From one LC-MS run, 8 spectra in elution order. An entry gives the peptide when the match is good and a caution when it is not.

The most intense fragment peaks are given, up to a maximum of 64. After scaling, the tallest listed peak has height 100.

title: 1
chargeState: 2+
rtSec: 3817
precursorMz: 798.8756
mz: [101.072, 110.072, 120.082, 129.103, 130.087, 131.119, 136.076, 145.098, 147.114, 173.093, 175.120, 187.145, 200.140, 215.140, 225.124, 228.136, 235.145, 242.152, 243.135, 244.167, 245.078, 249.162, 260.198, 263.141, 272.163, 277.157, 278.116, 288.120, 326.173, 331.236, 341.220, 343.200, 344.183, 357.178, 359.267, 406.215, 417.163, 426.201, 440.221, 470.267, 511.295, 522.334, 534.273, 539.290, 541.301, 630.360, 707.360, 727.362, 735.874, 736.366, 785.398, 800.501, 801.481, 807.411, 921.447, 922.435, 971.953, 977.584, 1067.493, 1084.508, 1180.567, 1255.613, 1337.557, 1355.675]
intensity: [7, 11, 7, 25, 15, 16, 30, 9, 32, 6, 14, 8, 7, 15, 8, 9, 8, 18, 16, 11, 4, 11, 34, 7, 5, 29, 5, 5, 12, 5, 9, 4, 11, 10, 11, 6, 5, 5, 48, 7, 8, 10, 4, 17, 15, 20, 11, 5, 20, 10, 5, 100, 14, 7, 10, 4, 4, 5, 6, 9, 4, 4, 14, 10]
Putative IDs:
1. TADEIEEANQVDIK, carrying a sodium ion in place of a proton (+21.982 Da) at an undetermined site, low
Ions assigned: 101.072 immonium Q, 129.103 y1-H2O, 130.087 y1-NH3, 145.098 a2, 147.114 y1, 173.093 b2, 260.198 y2, 288.120 b3, 417.163 b4, 1067.493 y9, 1337.557 b12

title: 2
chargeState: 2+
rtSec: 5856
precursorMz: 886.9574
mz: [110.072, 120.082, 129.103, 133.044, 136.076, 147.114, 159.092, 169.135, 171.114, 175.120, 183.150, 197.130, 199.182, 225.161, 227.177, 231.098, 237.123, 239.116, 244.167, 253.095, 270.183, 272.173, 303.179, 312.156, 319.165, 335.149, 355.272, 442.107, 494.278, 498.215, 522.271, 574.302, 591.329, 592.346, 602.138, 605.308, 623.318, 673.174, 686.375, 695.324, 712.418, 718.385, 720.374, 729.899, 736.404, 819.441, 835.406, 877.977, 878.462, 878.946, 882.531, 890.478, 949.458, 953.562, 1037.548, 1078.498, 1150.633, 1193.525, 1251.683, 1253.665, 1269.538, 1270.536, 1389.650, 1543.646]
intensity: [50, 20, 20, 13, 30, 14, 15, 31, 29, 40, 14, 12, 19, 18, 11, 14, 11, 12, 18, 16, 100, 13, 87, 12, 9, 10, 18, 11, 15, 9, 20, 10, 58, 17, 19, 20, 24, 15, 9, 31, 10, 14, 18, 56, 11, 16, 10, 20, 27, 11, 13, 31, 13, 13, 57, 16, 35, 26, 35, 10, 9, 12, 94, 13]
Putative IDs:
1. LGVIPVDENGNFVDQR with an M+1 precursor, very high
Calculated monoisotopic mass: 1770.8901 Da; Backbone bonds with an ion: 9 of 15; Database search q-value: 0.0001; Order not shown by the fragments: L1-G2, P5-V6, G10-D14
Ions assigned: 120.082 immonium F, 171.114 b2, 175.120 y1, 270.183 b3, 303.179 y2, 312.156 int(PVD), 695.324 y12^2, 835.406 y7, 949.458 y8, 1078.498 y9, 1193.525 y10, 1389.650 y12

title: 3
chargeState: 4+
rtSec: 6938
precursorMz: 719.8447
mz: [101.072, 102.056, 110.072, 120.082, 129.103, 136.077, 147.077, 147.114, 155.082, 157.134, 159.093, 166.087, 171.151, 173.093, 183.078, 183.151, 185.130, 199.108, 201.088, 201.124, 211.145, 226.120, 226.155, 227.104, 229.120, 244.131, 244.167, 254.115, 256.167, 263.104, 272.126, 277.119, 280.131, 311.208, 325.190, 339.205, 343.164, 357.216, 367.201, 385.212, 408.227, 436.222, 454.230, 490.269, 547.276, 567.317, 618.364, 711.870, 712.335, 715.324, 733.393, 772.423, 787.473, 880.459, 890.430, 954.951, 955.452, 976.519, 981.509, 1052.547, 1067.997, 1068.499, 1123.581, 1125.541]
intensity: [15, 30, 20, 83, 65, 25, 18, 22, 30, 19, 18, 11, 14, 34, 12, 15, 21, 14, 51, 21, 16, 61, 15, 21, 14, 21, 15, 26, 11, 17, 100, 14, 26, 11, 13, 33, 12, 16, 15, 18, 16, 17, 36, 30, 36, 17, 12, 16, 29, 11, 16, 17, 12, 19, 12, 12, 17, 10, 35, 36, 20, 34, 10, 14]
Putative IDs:
1. SSPGALDLPEEDFQEHFGFPKPSTDK with an M+1 precursor, high
Calculated monoisotopic mass: 2874.3348 Da; Backbone bonds with an ion: 9 of 25; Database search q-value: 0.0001; From protein: Thiosulfate sulfurtransferase (CAALFM_CR07020WA, A0A1D8PTD8); Order not shown by the fragments: S1-P3, G4-L8, P9-E10, D12-H16, G18-F19, P20-K21, P22-D25
Ions assigned: 101.072 immonium Q, 102.056 immonium E, 110.072 immonium H, 120.082 immonium F, 129.103 y1-H2O, 147.077 a2, 147.114 y1, 173.093 y3-H2O^2, 226.120 int(PGA), 244.131 a3, 254.115 b3-H2O, 272.126 b3, 339.205 int(PGAL), 454.230 int(PGALD), 547.276 y5, 567.317 int(PGALDL), 712.335 y18^3, 772.423 y7, 890.430 y15^2, 954.951 y16^2, 955.452 y16^2 isotope, 976.519 y9, 1067.997 y18^2, 1068.499 y18^2 isotope, 1123.581 y10

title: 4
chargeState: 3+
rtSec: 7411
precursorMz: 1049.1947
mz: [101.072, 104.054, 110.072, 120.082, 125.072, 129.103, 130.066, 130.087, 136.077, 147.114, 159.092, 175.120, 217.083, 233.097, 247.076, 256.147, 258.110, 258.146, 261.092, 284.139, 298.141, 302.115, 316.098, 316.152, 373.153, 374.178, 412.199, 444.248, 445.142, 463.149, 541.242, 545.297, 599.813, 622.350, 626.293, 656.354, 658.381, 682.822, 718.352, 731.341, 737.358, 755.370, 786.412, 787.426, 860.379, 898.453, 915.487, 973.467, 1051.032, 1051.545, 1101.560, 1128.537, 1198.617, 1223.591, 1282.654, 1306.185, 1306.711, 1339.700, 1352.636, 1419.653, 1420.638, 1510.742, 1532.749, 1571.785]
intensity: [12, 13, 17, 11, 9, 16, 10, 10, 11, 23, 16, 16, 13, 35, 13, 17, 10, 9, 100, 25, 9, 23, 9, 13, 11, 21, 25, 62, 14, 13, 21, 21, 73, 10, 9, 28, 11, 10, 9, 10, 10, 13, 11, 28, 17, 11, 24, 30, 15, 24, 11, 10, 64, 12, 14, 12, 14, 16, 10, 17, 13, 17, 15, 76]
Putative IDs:
1. Q[Deamidated]DQQTLIDELKSRM[Oxidation]ELPWQELTPAEK with an M+2 precursor, very low
2. QDQQ[Deamidated]TLIDELKSRM[Oxidation]ELPWQELTPAEK with an M+2 precursor, very low
3. QDQ[Deamidated]QTLIDELKSRM[Oxidation]ELPWQELTPAEK with an M+2 precursor, very low
4. QDQQTLIDELKSRM[Oxidation]ELPWQELTPAEK with an M+3 precursor, very low
The 1 Da shift has two readings: isotope or deamidation.
From protein: Cytochrome c oxidase subunit Va (COX5, Q5APK5)
Ions assigned, taking the likeliest candidate: 101.072 immonium Q, 104.054 immonium M, 129.103 y1-H2O, 130.087 y1-NH3, 147.114 y1, 159.092 immonium W, 217.083 a2, 258.146 y2-H2O, 298.141 int(PAE), 412.199 int(PWQ), 444.248 y4, 541.242 int(PWQE), 545.297 y5, 599.813 y10^2, 656.354 y11^2, 658.381 y6, 787.426 y7, 898.453 y8-NH3, 915.487 y8, 1101.560 y9, 1198.617 y10

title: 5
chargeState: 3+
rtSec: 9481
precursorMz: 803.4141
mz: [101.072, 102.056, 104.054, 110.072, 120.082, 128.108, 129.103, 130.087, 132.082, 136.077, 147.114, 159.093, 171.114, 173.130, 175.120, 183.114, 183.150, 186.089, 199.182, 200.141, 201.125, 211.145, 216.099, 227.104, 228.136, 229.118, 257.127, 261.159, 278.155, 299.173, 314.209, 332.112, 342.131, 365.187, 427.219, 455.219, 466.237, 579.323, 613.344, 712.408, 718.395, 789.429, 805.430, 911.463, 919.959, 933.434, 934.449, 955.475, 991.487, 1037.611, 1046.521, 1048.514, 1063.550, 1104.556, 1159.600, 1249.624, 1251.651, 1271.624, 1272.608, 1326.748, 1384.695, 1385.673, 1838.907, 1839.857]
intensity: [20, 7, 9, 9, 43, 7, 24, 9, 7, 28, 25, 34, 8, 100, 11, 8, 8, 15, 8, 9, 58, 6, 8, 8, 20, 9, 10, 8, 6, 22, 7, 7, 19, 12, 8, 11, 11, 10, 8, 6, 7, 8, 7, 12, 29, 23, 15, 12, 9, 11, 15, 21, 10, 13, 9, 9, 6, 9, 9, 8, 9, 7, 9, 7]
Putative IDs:
1. TVINAAPEDIIWENLQLTSMK plus a sodium ion in place of a proton (+21.982 Da), site not determined, high
From protein: Phm7p (PHM7, A0A1D8PI19)
Ions assigned: 101.072 immonium Q, 102.056 immonium E, 104.054 immonium M, 129.103 y1-H2O, 130.087 y1-NH3, 147.114 y1, 159.093 immonium W, 173.130 a2, 183.114 b2-H2O, 186.089 int(NA), 200.141 int(IN-CO), 201.125 b2, 227.104 int(PE), 228.136 int(IN), 257.127 int(NAA), 278.155 y2, 299.173 int(INA), 314.209 b3, 365.187 y3, 466.237 y4, 579.323 y5, 919.959 y15^2, 933.434 b9, 955.475 y16^2, 1046.521 b10, 1063.550 y9, 1104.556 y19^2, 1159.600 b11, 1249.624 y10, 1838.907 y15

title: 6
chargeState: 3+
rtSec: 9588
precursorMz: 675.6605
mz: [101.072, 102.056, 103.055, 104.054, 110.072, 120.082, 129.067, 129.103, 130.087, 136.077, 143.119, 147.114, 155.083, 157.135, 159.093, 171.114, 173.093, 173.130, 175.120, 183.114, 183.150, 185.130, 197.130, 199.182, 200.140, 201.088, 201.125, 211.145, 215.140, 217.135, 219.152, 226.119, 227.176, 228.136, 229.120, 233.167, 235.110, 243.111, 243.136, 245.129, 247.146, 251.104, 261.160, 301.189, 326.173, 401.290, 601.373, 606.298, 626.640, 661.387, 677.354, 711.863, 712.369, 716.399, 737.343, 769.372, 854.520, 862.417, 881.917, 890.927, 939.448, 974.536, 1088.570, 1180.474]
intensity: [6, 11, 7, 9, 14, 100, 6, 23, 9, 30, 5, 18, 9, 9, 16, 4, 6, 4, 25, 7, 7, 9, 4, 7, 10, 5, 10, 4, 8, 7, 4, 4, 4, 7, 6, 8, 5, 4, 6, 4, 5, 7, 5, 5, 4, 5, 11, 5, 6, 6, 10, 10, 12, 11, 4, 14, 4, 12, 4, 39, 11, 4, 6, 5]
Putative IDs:
1. FPGWDIEAEELDAELLR + a sodium ion in place of a proton (+21.982 Da) (site open), high
From protein: Large ribosomal subunit protein uL18 (RPL5, Q5AGZ7)
Ions assigned: 102.056 immonium E, 120.082 immonium F, 155.083 int(PG), 159.093 immonium W, 173.093 int(EA-CO), 175.120 y1, 199.182 int(LL-CO), 201.088 int(EA), 201.125 int(DI-CO), 215.140 int(IE-CO), 217.135 a2, 227.176 int(LL), 229.120 int(DI), 243.136 int(IE), 245.129 b2, 301.189 y5^2, 401.290 y3, 601.373 y5, 626.640 y16^3, 711.863 y12^2, 712.369 y12^2 isotope, 716.399 y6, 769.372 y13^2, 862.417 y14^2, 881.917 y15-H2O^2, 890.927 y15^2, 939.448 y16^2

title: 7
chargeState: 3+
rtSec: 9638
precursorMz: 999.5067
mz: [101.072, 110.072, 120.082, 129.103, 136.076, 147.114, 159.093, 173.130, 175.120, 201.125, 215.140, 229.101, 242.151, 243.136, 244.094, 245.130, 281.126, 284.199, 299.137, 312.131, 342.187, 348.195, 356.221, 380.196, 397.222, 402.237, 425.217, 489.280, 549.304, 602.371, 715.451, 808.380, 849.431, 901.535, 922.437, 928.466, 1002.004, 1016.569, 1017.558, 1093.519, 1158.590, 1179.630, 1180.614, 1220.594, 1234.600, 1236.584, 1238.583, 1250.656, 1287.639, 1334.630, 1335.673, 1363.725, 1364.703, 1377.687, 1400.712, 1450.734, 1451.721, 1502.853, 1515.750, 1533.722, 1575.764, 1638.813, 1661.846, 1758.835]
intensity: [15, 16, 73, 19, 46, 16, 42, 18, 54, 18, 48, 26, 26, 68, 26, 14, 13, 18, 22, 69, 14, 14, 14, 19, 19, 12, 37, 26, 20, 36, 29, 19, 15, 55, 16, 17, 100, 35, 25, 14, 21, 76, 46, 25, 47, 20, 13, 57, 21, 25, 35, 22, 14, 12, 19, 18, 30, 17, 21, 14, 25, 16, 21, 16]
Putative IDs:
1. LELQQQEDHVNPSNLAYDWLLNSLR with an M+1 precursor, moderate
2. LELQQQEDHVNPSN[Deamidated]LAYDWLLNSLR, very low
The 1 Da shift has two readings: isotope or deamidation.
From protein: Faa2-1p (FAA2-1, A0A1D8PHL1)
Ions assigned, taking the likeliest candidate: 101.072 immonium Q, 110.072 immonium H, 136.076 immonium Y, 159.093 immonium W, 175.120 y1, 215.140 a2, 243.136 b2, 281.126 int(NPS-H2O), 299.137 int(NPS), 348.195 int(LAY), 356.221 b3, 489.280 y4, 602.371 y5, 715.451 y6, 808.380 b14-NH3^2, 901.535 y7, 1016.569 y8, 1179.630 y9, 1220.594 b10, 1250.656 y10, 1334.630 b11, 1363.725 y11, 1661.846 y14

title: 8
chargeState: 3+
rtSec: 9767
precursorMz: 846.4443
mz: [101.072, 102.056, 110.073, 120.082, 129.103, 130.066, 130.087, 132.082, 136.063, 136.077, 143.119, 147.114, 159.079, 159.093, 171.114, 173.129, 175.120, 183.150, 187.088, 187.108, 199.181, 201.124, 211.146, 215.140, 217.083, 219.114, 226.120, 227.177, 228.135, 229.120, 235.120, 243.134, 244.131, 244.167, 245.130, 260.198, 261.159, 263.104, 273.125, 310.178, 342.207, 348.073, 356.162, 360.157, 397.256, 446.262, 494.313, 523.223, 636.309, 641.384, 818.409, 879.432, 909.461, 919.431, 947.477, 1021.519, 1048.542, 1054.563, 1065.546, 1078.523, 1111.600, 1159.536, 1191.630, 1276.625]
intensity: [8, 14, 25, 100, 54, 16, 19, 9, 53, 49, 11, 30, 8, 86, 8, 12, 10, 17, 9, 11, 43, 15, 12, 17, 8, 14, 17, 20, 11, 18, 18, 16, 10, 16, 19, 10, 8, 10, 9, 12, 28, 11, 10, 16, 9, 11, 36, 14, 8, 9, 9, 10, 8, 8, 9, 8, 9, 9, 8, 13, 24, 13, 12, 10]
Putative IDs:
1. LLDVFTTN[Deamidated]ELIHWSNIESLYK with an M+1 precursor, very low
2. LLDVFTTNELIHWSN[Deamidated]IESLYK with an M+1 precursor, very low
Ions assigned, taking the likeliest candidate: 102.056 immonium E, 110.073 immonium H, 120.082 immonium F, 129.103 y1-H2O, 130.087 y1-NH3, 136.077 immonium Y, 147.114 y1, 159.093 immonium W, 199.181 a2, 227.177 b2, 310.178 y2, 342.207 b3

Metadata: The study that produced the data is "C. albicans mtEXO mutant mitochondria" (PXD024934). The sample was sourced from Candida albicans. Conditions of this sample: material: isolated mitochondria; extract: FASP trypsin digest. Protein cleavage by trypsin. Peptides were fragmented with HCD and the spectra were recorded on LTQ Orbitrap Elite.